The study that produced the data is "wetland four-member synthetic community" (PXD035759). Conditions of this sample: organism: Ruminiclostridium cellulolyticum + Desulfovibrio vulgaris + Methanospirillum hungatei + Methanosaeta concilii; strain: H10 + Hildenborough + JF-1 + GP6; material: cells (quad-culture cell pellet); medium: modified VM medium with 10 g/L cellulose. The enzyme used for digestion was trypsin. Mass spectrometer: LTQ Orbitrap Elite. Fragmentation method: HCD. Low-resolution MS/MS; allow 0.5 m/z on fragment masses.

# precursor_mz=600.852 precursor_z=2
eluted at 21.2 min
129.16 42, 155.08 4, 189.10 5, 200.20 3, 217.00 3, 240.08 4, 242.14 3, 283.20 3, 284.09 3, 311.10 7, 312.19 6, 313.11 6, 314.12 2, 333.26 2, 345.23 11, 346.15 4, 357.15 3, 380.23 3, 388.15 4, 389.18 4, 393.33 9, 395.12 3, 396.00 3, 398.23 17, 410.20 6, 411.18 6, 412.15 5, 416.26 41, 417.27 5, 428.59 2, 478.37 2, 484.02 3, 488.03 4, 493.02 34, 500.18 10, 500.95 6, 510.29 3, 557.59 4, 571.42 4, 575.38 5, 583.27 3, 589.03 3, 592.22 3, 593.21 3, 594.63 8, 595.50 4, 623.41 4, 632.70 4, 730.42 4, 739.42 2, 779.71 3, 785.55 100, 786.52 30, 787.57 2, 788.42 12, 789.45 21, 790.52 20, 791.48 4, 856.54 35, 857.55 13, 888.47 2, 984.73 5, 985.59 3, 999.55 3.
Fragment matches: y(5)+ 575.38, y(7)+ 785.55, y(7)++ 393.33, y(8)+ 856.54, y(9)+ 984.73, y(9)++ 493.02, b(3)+ 345.23, b(4)+ 416.26, b(4)-H2O+ 398.23, a(2)+ 189.10, b(4)+ M+1 417.27, y(7)+ M+1 786.52, y(8)+ M+1 857.55, y(9)+ M+1 985.59
First choice: SEKAPLSVITR, 0.98
Backbone bonds with an ion: 4 of 10 | Source protein: Propeptide PepSY amd peptidase M4 (Ccel_1339, B8I195) | Position in protein: 629-639